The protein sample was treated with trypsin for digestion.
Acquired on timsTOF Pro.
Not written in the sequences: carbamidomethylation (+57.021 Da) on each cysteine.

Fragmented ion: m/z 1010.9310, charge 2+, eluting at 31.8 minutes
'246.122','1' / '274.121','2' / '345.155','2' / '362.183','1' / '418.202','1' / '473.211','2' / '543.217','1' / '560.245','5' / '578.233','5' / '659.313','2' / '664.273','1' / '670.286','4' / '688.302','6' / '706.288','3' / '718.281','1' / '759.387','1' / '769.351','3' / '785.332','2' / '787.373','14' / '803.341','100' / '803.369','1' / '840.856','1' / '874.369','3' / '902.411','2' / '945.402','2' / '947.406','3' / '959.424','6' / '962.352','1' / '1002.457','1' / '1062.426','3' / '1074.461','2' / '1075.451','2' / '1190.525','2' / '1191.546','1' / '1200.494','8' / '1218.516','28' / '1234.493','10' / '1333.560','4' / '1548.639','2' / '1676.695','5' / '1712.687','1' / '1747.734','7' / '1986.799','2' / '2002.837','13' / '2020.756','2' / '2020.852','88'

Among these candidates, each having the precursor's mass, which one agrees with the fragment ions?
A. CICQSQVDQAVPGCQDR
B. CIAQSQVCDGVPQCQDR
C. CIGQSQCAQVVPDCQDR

(B)
Matched b and y ions: 6 for A, 22 for B and 5 for C.

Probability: 99%
What each peak is: a2 at 246.122; b2 at 274.121; b3 at 345.155; y3 at 418.202; b4 at 473.211; b5-NH3 at 543.217; b5 at 560.245; y4 at 578.233; b6-H2O at 670.286; b6 at 688.302; y5 at 706.288; b7-H2O at 769.351; y6-H2O at 785.332; b7 at 787.373; y6 at 803.341; y15²⁺ at 874.369; y7 at 902.411; b8 at 947.406; y8 at 959.424; b9 at 1062.426; y9 at 1074.461; a11 at 1190.525; b11-H2O at 1200.494; b11 at 1218.516; y10 at 1234.493; y11 at 1333.560; y13 at 1548.639; y14 at 1676.695; y15 at 1747.734; precursor at 2020.852